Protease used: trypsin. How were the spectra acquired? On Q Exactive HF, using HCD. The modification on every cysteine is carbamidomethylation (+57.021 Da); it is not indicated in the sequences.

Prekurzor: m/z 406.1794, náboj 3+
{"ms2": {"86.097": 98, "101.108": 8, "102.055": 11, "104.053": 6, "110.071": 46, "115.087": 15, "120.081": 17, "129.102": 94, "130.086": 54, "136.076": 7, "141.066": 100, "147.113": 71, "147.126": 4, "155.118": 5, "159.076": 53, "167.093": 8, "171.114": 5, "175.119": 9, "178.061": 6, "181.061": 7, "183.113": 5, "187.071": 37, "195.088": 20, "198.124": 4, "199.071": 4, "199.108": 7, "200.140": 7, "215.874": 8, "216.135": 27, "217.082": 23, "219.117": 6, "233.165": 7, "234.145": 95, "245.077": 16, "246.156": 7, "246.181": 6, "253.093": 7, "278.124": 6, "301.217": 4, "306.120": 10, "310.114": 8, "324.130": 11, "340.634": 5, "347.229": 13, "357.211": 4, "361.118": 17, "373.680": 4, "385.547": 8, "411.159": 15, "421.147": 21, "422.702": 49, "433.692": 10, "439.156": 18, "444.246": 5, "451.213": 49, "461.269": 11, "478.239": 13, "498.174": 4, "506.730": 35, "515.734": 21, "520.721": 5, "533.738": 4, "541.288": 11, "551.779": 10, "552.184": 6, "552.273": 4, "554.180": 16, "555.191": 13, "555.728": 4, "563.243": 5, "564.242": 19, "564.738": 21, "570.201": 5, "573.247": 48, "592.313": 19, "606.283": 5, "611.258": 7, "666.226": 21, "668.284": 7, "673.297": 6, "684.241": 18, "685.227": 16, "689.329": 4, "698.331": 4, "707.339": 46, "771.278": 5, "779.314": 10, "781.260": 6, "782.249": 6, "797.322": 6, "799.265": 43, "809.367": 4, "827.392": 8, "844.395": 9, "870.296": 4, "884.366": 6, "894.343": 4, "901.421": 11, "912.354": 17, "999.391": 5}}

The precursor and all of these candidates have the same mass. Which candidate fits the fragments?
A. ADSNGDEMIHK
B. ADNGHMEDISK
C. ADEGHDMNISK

Answer: C
Matched b and y ions per candidate: 4 for A, 7 for B and 14 for C.

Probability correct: 0.99
Labelled peaks: 147.11 is y1 | 234.15 is y2 | 347.23 is y3 | 461.27 is y4 | 592.31 is y5 | 707.34 is y6 | 844.40 is y7 | 422.70 is y7^2 | 901.42 is y8 | 451.21 is y8^2 | 515.73 is y9^2 | 573.25 is y10^2 | 187.07 is b2 | 870.30 is b8 | 129.10 is y1-H2O | 130.09 is y1-NH3 | 216.14 is y2-H2O | 444.25 is y4-NH3 | 689.33 is y6-H2O | 506.73 is y9-H2O^2 | 564.24 is y10-H2O^2 | 564.74 is y10-NH3^2 | 159.08 is a2 | 167.09 is int(GH-CO) | 195.09 is int(GH) | 217.08 is int(DE-CO) | 245.08 is int(DE) | 253.09 is int(HD) | 306.12 is int(EGH-H2O) | 310.11 is int(GHD) | 324.13 is int(EGH) | 361.12 is int(DMN) | 439.16 is int(DEGH) | 498.17 is int(HDMN) | 86.10 is imm. L/I | 101.11 is imm. K | 102.06 is imm. E | 104.05 is imm. M | 110.07 is imm. H